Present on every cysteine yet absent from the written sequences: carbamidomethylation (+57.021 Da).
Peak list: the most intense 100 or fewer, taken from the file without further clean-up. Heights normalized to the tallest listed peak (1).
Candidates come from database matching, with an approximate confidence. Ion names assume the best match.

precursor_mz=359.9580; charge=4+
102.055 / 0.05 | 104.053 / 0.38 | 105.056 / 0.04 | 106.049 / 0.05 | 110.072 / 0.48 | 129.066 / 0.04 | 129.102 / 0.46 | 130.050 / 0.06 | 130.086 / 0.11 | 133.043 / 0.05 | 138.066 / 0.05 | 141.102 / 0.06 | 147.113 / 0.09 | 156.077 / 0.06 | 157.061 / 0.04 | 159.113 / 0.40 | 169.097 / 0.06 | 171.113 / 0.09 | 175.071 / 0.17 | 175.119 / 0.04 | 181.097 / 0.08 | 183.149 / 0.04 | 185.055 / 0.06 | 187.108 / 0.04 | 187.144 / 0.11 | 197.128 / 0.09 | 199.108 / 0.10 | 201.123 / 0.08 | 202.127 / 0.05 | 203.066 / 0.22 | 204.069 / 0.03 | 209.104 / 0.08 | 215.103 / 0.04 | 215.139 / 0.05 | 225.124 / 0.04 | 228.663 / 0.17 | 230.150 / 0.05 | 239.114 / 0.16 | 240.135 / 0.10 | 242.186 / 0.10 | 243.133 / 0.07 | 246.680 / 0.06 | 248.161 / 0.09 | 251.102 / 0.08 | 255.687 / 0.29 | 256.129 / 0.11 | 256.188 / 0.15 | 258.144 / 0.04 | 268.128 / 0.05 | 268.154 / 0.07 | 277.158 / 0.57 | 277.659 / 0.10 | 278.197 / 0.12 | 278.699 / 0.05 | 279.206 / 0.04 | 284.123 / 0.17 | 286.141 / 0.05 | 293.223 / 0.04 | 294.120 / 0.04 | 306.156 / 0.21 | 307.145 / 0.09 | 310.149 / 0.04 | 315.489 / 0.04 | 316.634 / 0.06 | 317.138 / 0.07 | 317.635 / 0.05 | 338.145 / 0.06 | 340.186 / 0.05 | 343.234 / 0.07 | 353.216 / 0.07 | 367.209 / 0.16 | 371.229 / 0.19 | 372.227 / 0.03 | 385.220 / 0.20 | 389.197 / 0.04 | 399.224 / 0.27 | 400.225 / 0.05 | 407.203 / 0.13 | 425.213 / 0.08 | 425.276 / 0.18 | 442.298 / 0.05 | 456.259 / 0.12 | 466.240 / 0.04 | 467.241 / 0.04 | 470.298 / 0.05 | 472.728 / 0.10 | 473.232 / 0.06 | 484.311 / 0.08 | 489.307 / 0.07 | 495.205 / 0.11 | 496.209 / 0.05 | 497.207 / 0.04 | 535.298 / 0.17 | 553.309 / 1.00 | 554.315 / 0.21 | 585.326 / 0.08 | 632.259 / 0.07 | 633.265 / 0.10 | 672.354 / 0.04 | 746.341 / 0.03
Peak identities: 102.055 is Imm-E, 110.072 is Imm-H, 129.102 is y_1-H2O, 130.086 is y_1-NH3, 147.113 is y_1, 230.150 is y_2-H2O, 242.186 is b_2, 248.161 is y_2, 268.154 is y_5-H2O 2+, 277.158 is y_5 2+, 277.659 is y_5 2+ iso1, 306.156 is internal PAH, 310.149 is internal AHT, 343.234 is a_3, 353.216 is b_3-H2O, 367.209 is y_3-H2O, 371.229 is b_3, 385.220 is y_3, 407.203 is internal PAHT, 456.259 is y_4, 470.298 is internal KELV, 484.311 is b_4, 535.298 is y_5-H2O, 553.309 is y_5, 554.315 is y_5 iso1
Possible peptides:
#1 IKELVDSVPAHTK	0.99
Modifications: none | Calculated monoisotopic mass: 1435.8035 Da | Mass error: -0.4 ppm | Matched intensity: 43% | Bond coverage: 8 of 12 | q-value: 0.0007 | From protein: Plasma protease C1 inhibitor isoform X1 (LOC106609962, A0ABM3F5N5) | Organism: Salmo salar | Neutral mass: 1435.803 Da

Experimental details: The sample was taken from Salmo salar. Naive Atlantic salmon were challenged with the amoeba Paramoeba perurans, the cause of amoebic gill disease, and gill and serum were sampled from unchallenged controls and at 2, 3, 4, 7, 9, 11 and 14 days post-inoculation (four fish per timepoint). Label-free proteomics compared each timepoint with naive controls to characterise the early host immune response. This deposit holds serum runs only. Sample details: material: blood serum. Proteolysis was carried out with trypsin. Instrument and fragmentation method: Q Exactive, HCD.